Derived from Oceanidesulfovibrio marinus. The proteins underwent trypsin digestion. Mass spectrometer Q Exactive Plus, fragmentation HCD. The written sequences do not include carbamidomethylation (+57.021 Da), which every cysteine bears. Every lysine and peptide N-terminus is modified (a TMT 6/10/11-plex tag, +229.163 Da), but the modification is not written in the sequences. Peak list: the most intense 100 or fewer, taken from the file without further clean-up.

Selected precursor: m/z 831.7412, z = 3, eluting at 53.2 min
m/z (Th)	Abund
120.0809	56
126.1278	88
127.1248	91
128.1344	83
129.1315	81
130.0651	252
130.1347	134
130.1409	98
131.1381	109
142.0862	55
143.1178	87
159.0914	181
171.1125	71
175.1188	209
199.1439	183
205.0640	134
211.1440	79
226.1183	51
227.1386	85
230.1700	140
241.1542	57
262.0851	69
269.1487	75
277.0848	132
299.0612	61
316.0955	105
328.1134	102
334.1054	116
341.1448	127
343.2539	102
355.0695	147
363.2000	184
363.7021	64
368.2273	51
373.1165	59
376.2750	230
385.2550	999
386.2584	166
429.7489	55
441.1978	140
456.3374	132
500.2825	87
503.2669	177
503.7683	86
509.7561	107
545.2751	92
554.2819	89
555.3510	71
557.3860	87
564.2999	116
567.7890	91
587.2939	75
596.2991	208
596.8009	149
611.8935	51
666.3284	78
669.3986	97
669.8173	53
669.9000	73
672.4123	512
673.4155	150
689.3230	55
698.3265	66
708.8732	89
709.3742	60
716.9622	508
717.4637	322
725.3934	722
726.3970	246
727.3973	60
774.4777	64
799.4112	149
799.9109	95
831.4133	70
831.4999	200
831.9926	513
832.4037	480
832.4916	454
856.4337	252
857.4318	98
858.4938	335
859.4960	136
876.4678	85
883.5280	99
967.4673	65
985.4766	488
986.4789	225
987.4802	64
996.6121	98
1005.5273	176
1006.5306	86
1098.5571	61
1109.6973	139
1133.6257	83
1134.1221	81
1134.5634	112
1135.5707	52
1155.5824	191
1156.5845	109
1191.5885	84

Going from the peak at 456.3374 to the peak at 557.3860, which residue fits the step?
It works out to 101.0486, which fits threonine (T) (residue mass 101.0477).

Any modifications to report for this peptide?
Yes, record oxidation on M6 and oxidation on M9.

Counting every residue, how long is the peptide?
19 amino acid residues.

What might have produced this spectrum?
{"ILTDWM[Oxidation]EGM[Oxidation]GIEMPQDPLR": 0.99}

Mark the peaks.
y1 175.12
y3 385.26
y4 500.28
y6 725.39
y6++ 363.20
y7 856.43
y8 985.48
y9 1098.56
y10 1155.58
b1 343.25
b2 456.34
b3 557.39
b4 672.41
b5 858.49
b6 1005.53
b7 1134.56
b8 1191.59
y3-NH3 368.23
y8-H2O 967.47
int. GI-CO 143.12
int. GI 171.11
int. GM[Oxidation] 205.06
int. PL 211.14
int. PQ 226.12
int. GM[Oxidation]G 262.09
int. M[Oxidation]E 277.08
int. M[Oxidation]EG-H2O 316.10
int. M[Oxidation]EG 334.11
int. PQD 341.14
imm(W) 159.09
intact tag 230.17
reporter 126.13
reporter 127.12
reporter 128.13
reporter 129.13
reporter 130.13
reporter 130.14
reporter 131.14
y6++ M+1 363.70
y3 M+1 386.26
b4 M+1 673.42
y6 M+1 726.40
y6 M+2 727.40
y7 M+1 857.43
b5 M+1 859.50
y8 M+1 986.48
y8 M+2 987.48
b6 M+1 1006.53
b7 M+1 1135.57
y10 M+1 1156.58

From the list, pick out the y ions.
y1, y3, y4, y6, y7, y8, y9 and y10.